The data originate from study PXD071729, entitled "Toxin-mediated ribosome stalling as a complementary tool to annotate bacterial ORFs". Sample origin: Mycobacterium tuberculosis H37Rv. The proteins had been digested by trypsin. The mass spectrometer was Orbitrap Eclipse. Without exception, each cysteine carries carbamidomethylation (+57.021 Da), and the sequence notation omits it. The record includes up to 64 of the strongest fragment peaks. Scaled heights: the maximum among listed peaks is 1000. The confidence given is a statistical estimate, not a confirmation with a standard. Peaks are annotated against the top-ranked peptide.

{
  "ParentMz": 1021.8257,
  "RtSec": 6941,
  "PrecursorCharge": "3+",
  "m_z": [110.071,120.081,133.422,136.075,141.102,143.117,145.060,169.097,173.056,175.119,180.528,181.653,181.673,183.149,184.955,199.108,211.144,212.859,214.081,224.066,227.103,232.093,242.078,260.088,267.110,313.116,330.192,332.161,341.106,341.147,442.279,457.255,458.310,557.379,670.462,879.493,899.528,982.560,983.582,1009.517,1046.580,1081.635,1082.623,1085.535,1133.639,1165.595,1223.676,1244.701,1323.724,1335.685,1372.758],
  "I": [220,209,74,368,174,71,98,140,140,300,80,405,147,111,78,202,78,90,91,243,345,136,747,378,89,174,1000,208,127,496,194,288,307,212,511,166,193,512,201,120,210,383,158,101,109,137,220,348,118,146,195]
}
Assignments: imm H 110.071; imm Y 136.075; a2 145.060; b2 173.056; y1 175.119; a3 232.093; b3-H2O 242.078; b3 260.088; b4-H2O 313.116; int(PYA) 332.161; int(PEN) 341.147; y4 458.310; y5 557.379; y6 670.462; y8 899.528; y9 1046.580; y10-CH4SO 1081.635; y11-CH4SO 1244.701; y12-CH4SO 1372.758
Candidates, best first:
#1 DGSAPENPYALHM[+15.9949]DLQYVM[+15.9949]NDLVGIIR [very likely, 90%]
Mods: oxidation on M13 and oxidation on M19 | Molecular formula: C133H207N35O44S2 | Monoisotopic mass: 3062.4478 Da | Intensity explained: 47% | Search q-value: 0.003 | From protein: Probable succinate dehydrogenase [iron-sulfur subunit] (Succinic dehydrogenase) (Rv0248c, O53670) | Residues: 477-503 | Taxon: Mycobacterium tuberculosis | Residues the ladder does not order: D1-G2, A4-V18, N20-D21, G24-I26